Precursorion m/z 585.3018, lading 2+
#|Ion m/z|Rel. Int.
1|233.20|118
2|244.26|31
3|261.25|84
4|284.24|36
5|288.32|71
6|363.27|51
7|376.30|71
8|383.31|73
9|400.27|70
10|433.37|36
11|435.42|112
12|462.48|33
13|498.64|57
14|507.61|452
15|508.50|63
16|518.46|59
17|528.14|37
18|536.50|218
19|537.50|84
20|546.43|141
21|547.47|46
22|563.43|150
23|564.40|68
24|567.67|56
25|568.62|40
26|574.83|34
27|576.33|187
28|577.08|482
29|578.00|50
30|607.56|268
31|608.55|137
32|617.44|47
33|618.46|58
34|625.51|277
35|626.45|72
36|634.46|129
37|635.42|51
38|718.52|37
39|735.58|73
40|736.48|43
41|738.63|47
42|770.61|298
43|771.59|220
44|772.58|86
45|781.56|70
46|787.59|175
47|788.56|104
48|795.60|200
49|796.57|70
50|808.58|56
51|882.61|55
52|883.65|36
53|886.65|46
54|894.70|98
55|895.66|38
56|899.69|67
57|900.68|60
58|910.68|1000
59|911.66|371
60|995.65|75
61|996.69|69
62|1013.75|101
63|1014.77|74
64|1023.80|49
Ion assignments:
288.32 y2
383.31 b4-NH3
400.27 b4
435.42 y3
507.61 y8²⁺
518.46 y4-H2O
536.50 y4
537.50 y4 13C
546.43 b5-NH3
547.47 b5-NH3 13C
563.43 b5
564.40 b5 13C
576.33 p-H2O²⁺
607.56 y5
608.55 y5 13C
617.44 b6-NH3
634.46 b6
635.42 b6 13C
718.52 b7-NH3
735.58 b7
736.48 b7 13C
770.61 y6
899.69 y7
1013.75 y8
1014.77 y8 13C
Match: GVNEYATFLR
Reliability: 99%
Other possibilities: none
PTMs: none | Calculated monoisotopic mass: 1168.5877 Da | Error: +1.2 ppm | Cleavages seen: 7 of 9 | Stretches of unproven order: G1-V2, L9-R10

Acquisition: Derived from Selaginella moellendorffii. The sample: run type: fraction series; material: green tissue; extract: native protein extract, size exclusion chromatography; fraction: SEC fraction 20. The enzyme used for digestion was trypsin. The peptides were measured on Orbitrap Fusion Lumos. The fragment scans are low resolution (about ±0.5 m/z).